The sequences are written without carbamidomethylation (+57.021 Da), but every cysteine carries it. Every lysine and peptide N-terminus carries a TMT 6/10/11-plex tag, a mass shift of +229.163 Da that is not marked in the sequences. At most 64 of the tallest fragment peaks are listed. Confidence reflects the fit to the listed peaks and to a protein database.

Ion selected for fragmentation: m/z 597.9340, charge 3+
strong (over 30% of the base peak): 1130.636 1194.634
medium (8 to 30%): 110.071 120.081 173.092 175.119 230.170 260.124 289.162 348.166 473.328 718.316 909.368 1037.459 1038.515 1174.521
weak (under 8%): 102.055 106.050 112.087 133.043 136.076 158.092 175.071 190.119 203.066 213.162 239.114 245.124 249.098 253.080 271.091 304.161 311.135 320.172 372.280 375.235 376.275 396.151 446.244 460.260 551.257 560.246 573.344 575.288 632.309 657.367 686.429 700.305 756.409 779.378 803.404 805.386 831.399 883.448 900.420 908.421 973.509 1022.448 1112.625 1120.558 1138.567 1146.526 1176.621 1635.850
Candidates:
1. ESEGFEEHVPSDNS	99%
Chemical formula: C72[13C]4H111N18[15N]O31
Theoretical neutral mass: 1790.7798 Da
Mass error: +0.2 ppm
Protein's organism: Homo sapiens
Measured neutral mass: 1790.780 Da
Peaks accounted for:
ion	m/z
immonium E	102.055
y1	106.050
immonium H	110.071
immonium F	120.081
y2-NH3	203.066
cleaved tag	230.170
b2	446.244
b3	575.288
b4	632.309
b5	779.378
b6	908.421
b7	1037.459
a8	1146.526
b8	1174.521

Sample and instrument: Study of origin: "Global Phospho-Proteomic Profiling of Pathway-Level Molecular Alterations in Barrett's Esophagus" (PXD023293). Material from Homo sapiens was analysed. The protease used was trypsin. What were the spectra measured on? Q Exactive HF-X. Processing: isotope clusters collapsed and converted to charge 1; other peaks left as measured.